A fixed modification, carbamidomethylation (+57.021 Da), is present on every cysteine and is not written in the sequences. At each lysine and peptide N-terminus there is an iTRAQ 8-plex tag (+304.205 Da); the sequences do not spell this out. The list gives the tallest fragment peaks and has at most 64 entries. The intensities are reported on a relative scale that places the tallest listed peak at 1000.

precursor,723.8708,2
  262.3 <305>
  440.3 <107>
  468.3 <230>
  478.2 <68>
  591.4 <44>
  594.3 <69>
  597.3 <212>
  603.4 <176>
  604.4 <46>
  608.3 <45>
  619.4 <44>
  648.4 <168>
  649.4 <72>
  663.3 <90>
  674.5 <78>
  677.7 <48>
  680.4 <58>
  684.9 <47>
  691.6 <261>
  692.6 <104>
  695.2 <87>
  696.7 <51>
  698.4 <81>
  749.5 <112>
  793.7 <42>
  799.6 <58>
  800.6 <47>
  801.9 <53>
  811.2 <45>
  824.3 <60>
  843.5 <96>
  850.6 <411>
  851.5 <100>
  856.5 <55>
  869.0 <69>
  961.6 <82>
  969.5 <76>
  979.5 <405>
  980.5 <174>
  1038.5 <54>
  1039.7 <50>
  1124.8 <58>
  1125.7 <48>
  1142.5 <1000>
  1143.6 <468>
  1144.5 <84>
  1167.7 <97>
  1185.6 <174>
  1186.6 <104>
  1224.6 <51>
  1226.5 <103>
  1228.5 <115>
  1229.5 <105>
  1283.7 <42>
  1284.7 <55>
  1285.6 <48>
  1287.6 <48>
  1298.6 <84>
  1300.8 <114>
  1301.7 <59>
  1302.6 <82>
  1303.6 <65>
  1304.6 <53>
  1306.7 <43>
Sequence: YETTGLSESR, probability 99%
Mods: only the fixed ones; Formula: C54[13C]7H99N16[15N]O23; Mass error: -2.4 ppm; Intensity explained: 43%; Bonds covered: 7 of 9
Peak labels:
| m/z | ion |
|---|---|
| 850.6 | y8+ |
| 979.5 | y9+ |
| 262.3 | y2+ |
| 468.3 | b1+ |
| 597.3 | b2+ |
| 1185.6 | b8+ |
| 980.5 | y9+ M+1 |
| 648.4 | y6+ |
| 749.5 | y7+ |
| 440.3 | a1+ |
| 1186.6 | b8+ M+1 |
| 851.5 | y8+ M+1 |
| 1167.7 | b8-H2O+ |
| 961.6 | y9-H2O+ |
| 698.4 | b3+ |
| 969.5 | b6+ |
| 649.4 | y6+ M+1 |
| 478.2 | y4+ |
| 680.4 | b3-H2O+ |
| 799.6 | b4+ |
| 856.5 | b5+ |
| 1038.5 | b7-H2O+ |
| 591.4 | y5+ |

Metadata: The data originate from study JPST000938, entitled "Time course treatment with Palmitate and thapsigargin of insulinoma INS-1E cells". Sample: Rattus rattus. Recorded for this sample: material: INS-1E insulinoma cells; strain: INS-1E. Protein digestion was performed with trypsin. Peptides were fragmented with CID and the spectra were recorded on LTQ Orbitrap Velos. Fragments were measured at unit resolution, so match them within 0.5 m/z.